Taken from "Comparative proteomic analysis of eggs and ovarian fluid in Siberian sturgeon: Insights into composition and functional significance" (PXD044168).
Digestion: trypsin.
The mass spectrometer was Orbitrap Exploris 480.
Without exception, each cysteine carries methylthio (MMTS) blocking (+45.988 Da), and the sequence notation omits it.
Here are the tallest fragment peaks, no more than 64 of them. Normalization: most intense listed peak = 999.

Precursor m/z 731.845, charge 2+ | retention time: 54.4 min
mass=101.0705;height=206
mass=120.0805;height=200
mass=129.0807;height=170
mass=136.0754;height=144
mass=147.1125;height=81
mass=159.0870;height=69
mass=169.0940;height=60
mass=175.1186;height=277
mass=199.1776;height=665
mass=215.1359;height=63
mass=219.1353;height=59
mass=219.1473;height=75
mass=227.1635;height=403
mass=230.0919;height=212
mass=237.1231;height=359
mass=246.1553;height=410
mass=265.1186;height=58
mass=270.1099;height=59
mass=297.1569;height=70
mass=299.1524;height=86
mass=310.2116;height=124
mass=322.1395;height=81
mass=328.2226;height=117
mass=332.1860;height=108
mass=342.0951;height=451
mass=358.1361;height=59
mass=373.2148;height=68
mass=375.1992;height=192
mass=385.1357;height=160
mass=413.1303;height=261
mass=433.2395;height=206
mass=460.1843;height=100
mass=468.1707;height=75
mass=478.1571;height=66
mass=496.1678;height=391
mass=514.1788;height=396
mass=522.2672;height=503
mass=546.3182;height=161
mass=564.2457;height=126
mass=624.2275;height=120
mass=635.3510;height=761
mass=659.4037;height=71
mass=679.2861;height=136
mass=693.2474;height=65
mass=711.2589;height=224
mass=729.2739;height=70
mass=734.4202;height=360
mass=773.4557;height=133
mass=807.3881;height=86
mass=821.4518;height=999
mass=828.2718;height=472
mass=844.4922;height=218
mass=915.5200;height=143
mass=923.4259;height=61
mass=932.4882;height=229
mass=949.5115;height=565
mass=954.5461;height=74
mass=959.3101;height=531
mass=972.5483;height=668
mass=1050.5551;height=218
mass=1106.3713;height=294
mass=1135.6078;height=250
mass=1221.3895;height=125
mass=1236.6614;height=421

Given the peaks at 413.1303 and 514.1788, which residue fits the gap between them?
gap=101.0485; residue=threonine (T); residue mass=101.0477

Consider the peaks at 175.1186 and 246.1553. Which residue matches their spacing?
Gap 71.0367: alanine (A), residue mass 71.0371.

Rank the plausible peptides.
[Gln->pyro-Glu]-QDDATQSVIFEAR
Estimated confidence: 99%

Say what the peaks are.
101.07	immonium Q
120.08	immonium F
175.12	y1
246.16	y2
342.10	b3
375.20	y3
385.14	a4
413.13	b4
496.17	b5-H2O
514.18	b5
522.27	y4
624.23	b6-H2O
635.35	y5
711.26	b7-H2O
729.27	b7
734.42	y6
821.45	y7
932.49	y8-NH3
949.51	y8
1050.56	y9
Probably co-isolated: GANDFMCDEMER, 2+, precursor 732.26. Ions: b4 358.14, y4 564.25, y6 828.27, y7 959.31, y8 1106.37